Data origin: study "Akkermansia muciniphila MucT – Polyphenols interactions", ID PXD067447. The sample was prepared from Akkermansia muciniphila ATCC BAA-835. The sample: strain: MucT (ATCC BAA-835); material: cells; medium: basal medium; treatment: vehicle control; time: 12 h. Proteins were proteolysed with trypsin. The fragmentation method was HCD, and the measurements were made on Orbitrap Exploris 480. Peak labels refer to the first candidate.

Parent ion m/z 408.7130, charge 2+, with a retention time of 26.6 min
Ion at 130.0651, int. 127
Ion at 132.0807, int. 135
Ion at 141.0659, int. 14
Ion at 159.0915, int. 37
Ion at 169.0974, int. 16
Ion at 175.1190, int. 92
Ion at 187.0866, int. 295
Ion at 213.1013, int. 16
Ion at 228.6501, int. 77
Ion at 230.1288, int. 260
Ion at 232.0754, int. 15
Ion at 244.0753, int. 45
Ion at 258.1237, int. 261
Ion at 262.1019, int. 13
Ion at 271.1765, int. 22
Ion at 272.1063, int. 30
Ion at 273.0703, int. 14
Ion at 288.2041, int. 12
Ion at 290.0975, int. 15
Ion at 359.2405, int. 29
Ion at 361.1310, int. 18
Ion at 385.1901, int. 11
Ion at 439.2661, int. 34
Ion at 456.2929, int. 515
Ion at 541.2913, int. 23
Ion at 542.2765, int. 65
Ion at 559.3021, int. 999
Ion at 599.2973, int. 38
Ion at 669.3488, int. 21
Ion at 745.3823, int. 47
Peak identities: 175.1190: y1, 288.2041: y2, 359.2405: y3, 456.2929: y4, 228.6501: y4^2, 559.3021: y5, 745.3823: y6, 258.1237: b2, 361.1310: b3, 271.1765: y2-NH3, 439.2661: y4-NH3, 542.2765: y5-NH3, 230.1288: a2, 169.0974: int. PA, 262.1019: int. WC-CO, 272.1063: int. CPA, 290.0975: int. WC, 385.1901: int. CPAL, 159.0915: Imm-W
Sequence: AWCPALR 99%
Mods: none
Elemental formula: C37H57N11O8S
Matched intensity: 77%
Bond coverage: 6 of 6
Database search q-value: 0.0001
Taxon: Akkermansia muciniphila
Observed mass: 815.411 Da
Residues whose order the peaks leave open: none